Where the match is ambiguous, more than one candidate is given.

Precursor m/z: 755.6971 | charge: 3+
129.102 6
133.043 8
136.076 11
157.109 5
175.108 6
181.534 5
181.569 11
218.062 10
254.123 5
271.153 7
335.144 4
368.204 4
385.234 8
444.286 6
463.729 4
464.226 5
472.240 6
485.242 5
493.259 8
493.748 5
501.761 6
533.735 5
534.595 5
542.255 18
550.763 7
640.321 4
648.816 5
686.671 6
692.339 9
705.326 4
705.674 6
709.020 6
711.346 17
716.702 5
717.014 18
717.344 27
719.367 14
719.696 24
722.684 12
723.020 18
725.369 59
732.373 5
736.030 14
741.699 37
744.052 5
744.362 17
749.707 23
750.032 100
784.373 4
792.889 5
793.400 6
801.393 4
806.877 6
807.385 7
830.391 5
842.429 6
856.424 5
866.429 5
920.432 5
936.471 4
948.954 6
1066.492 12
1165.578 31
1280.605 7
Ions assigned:
- y2, 175.11
- y3, 335.14
- y9, 1066.49
- y10, 1165.58
- y11, 1280.61
- b2, 271.15
- b8(2+), 550.76
- b2-17, 254.12
- b8-17(2+), 542.26
- precursor-18(3+), 749.71
- precursor-17(3+), 750.03
- immonium C(cam), 133.04
- immonium Y, 136.08
Interpretation: RNRC[+57.0215]QNRDVRQYVQGC[+57.0215]GV (90%)
Modifications: carbamidomethylation on C4 and carbamidomethylation on C16 | Error: -3.0 ppm | Cleavages seen: 6 of 17 | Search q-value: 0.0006 | Protein: Lysozyme C (LYZ, P61626) | Organism: Homo sapiens | Order not shown by the fragments: R1-N2, R3-R7, R10-G15, G17-V18

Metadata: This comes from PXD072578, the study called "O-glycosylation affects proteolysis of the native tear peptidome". The sample was prepared from Homo sapiens. The sample: material: tear fluid; extract: endogenous peptides (10 kDa filtrate). The analysis was done without digesting the sample with a protease. Fragment spectra were generated by HCD and measured on Orbitrap Eclipse.